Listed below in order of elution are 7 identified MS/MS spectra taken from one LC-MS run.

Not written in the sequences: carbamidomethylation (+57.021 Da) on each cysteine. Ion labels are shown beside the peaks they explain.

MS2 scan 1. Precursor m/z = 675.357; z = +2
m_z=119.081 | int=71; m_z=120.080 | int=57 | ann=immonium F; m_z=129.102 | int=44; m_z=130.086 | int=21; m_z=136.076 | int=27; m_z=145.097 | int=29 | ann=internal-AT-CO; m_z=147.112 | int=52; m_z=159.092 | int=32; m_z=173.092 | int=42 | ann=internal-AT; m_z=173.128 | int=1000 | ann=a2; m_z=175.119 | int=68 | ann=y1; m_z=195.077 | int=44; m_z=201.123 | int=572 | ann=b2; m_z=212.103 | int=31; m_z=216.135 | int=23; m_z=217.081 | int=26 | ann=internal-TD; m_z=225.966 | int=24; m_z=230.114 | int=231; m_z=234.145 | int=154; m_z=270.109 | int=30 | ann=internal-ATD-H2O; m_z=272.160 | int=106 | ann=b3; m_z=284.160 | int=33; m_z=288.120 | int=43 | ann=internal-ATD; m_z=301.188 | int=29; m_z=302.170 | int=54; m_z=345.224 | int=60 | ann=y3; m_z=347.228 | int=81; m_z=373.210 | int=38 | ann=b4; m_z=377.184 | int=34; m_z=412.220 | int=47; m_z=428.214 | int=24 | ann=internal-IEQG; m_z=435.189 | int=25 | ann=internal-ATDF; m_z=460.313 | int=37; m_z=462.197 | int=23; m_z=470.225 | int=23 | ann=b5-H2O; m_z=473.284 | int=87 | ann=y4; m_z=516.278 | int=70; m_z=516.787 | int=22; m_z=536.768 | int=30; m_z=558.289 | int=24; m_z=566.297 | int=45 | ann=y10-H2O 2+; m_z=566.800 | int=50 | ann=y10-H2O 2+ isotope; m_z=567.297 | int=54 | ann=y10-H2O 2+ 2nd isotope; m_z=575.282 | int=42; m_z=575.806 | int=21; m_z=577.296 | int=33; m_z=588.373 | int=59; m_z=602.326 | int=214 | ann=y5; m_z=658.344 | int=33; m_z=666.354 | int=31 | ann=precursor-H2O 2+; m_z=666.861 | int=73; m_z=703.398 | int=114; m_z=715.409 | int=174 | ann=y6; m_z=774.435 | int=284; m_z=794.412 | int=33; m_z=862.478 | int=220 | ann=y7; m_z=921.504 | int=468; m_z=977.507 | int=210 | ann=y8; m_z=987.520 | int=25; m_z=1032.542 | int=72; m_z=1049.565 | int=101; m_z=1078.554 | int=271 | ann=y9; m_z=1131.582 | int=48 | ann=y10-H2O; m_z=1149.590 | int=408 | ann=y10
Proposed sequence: SIATDFIEQGIR
Estimated confidence: firm

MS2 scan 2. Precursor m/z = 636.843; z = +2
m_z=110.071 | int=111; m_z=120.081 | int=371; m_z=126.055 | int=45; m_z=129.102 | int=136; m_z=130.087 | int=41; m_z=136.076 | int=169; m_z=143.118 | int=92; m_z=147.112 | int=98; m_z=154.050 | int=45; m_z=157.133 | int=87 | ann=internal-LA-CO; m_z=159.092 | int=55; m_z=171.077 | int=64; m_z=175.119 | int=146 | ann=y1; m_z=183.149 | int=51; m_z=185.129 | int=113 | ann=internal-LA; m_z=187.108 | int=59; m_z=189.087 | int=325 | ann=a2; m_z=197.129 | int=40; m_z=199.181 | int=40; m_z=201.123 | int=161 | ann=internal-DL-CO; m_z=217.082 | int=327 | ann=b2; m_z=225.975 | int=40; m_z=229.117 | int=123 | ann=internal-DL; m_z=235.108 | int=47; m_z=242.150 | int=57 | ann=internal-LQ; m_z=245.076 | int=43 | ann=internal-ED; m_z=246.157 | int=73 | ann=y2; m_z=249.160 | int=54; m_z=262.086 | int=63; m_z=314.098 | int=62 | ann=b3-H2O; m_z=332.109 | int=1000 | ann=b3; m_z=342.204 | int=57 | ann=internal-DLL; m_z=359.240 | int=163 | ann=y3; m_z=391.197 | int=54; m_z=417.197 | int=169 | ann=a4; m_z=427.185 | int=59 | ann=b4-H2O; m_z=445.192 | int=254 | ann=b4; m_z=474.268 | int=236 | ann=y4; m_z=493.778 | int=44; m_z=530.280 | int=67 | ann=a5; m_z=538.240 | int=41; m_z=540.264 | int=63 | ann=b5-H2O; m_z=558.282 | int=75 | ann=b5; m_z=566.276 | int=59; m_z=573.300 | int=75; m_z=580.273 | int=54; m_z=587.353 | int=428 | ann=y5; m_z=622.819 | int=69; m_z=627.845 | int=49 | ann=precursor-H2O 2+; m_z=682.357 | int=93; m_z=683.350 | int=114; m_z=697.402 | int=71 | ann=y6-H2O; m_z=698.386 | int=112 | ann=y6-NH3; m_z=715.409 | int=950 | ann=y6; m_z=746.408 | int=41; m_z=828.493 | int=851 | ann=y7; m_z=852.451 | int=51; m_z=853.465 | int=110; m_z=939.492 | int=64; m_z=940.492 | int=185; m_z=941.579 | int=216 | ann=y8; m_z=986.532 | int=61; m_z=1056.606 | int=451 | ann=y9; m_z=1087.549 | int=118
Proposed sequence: SEDLLQLDLAR
Estimated confidence: firm

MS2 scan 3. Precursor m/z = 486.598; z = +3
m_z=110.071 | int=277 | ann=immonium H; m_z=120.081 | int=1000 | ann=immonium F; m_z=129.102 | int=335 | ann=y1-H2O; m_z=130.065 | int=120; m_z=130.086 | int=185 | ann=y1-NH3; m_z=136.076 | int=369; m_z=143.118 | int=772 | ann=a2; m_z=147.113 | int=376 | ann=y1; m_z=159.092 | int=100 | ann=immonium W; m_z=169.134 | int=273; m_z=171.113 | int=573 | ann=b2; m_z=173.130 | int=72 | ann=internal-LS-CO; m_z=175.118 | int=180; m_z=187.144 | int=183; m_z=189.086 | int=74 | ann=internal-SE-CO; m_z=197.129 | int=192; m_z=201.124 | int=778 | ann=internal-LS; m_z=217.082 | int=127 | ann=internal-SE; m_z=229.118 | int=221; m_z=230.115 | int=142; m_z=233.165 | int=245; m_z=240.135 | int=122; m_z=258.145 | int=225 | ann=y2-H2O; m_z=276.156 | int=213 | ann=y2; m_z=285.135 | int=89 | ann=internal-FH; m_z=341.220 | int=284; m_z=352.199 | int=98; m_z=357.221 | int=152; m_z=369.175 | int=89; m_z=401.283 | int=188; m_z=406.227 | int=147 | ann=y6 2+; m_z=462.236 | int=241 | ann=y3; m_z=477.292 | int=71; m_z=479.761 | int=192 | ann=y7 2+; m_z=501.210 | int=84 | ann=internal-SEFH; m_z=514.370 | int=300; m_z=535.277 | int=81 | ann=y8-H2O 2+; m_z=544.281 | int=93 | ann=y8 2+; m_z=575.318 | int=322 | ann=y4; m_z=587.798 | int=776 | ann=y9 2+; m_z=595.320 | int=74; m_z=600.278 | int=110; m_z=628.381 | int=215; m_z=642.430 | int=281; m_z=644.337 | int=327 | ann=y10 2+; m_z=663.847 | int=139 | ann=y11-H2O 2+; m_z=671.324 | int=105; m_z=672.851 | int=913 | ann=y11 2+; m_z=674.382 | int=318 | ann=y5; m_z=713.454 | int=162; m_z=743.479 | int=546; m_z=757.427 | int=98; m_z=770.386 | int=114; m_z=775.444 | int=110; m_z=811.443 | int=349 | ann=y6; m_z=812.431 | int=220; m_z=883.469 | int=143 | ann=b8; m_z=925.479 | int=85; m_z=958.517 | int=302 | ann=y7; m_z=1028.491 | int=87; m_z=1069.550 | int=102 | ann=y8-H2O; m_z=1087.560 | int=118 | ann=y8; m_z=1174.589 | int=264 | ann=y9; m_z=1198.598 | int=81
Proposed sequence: LGLSEFHVLWEK
Estimated confidence: firm

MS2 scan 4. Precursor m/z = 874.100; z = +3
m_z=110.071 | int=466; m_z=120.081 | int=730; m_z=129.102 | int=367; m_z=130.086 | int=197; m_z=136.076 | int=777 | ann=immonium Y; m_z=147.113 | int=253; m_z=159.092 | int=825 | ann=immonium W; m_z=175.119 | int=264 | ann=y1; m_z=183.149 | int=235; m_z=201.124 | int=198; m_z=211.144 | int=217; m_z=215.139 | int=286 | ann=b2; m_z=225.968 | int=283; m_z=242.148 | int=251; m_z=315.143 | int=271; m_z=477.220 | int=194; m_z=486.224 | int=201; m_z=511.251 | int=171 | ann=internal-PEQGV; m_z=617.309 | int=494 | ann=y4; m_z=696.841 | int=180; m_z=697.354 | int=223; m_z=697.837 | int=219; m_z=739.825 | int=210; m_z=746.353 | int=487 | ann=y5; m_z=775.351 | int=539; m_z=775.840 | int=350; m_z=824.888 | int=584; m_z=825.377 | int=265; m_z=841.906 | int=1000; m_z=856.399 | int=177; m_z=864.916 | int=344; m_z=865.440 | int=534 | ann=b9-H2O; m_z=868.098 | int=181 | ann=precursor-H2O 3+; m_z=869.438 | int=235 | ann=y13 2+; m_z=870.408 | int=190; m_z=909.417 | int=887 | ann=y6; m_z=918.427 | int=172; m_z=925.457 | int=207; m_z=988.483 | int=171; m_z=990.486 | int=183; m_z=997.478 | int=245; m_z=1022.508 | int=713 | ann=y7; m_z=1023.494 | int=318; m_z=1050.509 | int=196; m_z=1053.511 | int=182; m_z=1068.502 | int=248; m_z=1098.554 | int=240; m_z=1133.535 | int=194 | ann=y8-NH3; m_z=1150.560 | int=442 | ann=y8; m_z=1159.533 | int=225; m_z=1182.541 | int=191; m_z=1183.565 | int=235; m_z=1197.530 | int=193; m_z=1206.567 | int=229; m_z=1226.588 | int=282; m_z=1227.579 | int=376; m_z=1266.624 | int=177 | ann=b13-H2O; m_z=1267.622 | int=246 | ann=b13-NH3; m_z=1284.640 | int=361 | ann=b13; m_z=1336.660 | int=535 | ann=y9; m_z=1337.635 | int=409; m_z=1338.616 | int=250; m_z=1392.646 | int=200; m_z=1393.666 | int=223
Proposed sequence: LTPEQGVTGSNTVWQLYEWQQR
Estimated confidence: good

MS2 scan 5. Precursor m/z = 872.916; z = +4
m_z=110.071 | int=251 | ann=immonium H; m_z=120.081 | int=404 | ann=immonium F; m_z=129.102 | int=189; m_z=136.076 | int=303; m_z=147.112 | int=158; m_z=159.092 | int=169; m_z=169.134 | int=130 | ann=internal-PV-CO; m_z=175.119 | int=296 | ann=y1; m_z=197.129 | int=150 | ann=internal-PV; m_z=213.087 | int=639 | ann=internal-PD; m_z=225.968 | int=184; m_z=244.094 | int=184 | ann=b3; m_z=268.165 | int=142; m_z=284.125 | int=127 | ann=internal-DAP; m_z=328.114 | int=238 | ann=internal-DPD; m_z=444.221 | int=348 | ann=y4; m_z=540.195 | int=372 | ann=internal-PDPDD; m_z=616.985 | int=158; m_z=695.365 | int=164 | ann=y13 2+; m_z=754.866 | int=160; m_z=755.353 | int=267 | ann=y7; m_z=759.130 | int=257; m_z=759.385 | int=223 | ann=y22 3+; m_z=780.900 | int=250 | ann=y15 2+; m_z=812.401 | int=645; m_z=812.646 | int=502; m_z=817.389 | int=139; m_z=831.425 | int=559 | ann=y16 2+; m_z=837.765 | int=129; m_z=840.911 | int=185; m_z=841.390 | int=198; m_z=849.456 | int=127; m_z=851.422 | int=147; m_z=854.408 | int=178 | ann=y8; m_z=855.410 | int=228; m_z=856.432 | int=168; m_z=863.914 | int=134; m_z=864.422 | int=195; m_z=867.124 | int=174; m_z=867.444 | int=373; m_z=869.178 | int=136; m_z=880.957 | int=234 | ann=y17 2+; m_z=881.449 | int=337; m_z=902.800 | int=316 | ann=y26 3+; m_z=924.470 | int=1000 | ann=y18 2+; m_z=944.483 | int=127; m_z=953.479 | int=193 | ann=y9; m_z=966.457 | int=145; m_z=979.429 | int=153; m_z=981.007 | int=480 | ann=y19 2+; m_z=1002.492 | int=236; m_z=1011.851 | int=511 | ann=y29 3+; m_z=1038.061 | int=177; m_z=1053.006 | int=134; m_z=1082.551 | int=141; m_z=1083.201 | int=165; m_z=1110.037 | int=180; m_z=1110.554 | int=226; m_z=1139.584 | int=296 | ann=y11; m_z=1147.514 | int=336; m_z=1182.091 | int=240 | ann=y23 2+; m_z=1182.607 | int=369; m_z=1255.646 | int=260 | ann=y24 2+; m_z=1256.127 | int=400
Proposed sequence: GDAPDPDDPVFSSDIISVTGNHLSVVVSSHPGDR
Estimated confidence: firm

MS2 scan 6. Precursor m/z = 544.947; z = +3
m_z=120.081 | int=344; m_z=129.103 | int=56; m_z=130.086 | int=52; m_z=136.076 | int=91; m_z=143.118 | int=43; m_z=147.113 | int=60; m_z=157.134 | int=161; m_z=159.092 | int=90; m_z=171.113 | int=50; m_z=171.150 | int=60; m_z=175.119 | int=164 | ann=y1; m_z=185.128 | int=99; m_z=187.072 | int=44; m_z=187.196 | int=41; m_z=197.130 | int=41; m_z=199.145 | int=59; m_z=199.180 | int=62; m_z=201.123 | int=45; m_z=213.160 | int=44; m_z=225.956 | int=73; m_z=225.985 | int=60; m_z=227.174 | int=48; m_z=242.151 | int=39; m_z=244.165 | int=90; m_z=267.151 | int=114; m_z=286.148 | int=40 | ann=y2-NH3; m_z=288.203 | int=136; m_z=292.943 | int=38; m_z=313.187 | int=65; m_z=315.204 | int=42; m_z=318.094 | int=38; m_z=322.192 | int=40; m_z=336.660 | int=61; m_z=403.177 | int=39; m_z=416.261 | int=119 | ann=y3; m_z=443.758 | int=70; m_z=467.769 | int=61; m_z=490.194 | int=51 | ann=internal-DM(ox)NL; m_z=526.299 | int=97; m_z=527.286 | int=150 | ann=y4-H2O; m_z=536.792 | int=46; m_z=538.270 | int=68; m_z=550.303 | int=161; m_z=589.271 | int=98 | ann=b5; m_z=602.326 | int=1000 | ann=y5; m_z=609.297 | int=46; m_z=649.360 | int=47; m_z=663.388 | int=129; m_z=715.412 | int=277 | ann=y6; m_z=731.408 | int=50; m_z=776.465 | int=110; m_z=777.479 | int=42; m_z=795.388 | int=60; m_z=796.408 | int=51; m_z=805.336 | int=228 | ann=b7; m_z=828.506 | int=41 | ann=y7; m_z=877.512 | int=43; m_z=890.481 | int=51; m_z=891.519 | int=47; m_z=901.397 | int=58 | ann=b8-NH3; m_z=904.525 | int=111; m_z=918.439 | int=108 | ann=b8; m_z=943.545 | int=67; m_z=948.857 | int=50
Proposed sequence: VDM(ox)NLTDLLGELQR
Estimated confidence: good

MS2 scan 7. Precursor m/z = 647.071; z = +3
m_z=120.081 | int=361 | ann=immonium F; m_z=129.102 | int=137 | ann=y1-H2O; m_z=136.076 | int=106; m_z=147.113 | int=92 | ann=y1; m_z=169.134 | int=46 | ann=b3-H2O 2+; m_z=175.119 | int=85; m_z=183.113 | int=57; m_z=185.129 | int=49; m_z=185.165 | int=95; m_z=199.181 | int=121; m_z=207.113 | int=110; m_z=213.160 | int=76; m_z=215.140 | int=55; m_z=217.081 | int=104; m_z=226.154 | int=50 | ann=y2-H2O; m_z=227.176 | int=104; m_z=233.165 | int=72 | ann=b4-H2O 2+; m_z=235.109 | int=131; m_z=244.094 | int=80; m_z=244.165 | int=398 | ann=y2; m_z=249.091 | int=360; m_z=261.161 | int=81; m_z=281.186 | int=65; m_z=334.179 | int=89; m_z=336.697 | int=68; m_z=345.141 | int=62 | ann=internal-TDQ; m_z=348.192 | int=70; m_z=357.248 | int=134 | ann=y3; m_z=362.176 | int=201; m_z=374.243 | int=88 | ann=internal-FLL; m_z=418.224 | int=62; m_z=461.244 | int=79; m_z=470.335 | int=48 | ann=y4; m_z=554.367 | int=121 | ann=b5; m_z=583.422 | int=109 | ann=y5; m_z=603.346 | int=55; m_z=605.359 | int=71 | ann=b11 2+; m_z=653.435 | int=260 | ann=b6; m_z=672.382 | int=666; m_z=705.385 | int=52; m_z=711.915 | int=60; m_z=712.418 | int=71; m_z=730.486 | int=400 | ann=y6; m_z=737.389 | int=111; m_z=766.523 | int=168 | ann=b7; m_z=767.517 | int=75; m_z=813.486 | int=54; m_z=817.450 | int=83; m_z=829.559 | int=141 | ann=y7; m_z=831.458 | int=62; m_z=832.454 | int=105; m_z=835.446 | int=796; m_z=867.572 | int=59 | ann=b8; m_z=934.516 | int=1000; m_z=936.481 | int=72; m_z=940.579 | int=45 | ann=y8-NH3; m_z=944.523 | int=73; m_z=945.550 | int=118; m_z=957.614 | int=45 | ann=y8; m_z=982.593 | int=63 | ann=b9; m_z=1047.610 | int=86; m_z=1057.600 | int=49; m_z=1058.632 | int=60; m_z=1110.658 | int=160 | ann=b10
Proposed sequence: KIIQAVLTDQVFLLLPK
Estimated confidence: firm

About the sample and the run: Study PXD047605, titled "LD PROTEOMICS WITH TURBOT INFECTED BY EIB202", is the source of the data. Species sampled: Scophthalmus maximus. The sample: material: liver lipid droplets; time: 48 hours post-injection; treatment: PBS injection (control). Enzyme: trypsin. Precursors were fragmented using HCD; instrument: Q Exactive HF.